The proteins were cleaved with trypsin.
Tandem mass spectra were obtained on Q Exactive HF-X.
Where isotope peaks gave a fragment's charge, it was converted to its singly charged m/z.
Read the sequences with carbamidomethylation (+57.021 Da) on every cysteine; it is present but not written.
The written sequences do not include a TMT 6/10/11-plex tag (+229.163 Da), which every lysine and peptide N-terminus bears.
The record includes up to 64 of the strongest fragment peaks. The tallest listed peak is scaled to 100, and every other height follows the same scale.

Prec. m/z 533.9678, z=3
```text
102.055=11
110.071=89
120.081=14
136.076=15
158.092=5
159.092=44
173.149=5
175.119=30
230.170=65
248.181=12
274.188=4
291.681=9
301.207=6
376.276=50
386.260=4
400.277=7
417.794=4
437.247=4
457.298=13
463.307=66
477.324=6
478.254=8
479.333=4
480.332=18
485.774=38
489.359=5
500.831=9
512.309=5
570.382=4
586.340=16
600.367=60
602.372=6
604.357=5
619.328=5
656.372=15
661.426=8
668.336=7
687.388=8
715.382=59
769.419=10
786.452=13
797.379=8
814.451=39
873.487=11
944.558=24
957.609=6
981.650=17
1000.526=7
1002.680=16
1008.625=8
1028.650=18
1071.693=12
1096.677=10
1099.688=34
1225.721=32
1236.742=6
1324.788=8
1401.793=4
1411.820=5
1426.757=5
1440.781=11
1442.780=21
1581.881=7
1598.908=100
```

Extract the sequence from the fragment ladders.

The precursor at m/z 533.9678, charge 3+, has a neutral mass of 1598.882 Da.

The y ions, taken from the C-terminus, build up from water plus a proton (19.018):
y1 376.276: +357.258 = K(+229.16)
y2 463.307: +87.031 = S
y3 600.367: +137.060 = H
y4 786.452: +186.085 = W
Delta (MH+ - last y): 813.44 = a gap that this step does not resolve

b series read N-terminus first; origin at a proton (1.007):
b1 301.207: +300.200 = A with the terminal +229.16
b2 400.277: +99.070 = V
b3 457.298: +57.021 = G
b4 586.340: +129.042 = E
b5 715.382: +129.042 = E
b6 814.451: +99.069 = V
b7 1000.526: +186.075 = W
From the final b ion to the full peptide (MH+, water subtracted): 581.35 = a gap that this step does not resolve

So the match is AVGEEVWHSK, and its mass works out to 1598.882 Da.

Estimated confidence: firm
Fragment ions: 376.276 (y1+) | 463.307 (y2+) | 600.367 (y3+) | 786.452 (y4+) | 301.207 (b1+) | 400.277 (b2+) | 457.298 (b3+) | 586.340 (b4+) | 715.382 (b5+) | 814.451 (b6+) | 1000.526 (b7+) | 291.681 (y3-H2O++) | 769.419 (y4-NH3+) | 687.388 (a5+) | 102.055 (immonium E) | 110.071 (immonium H) | 159.092 (immonium W) | 230.170 (cleaved tag)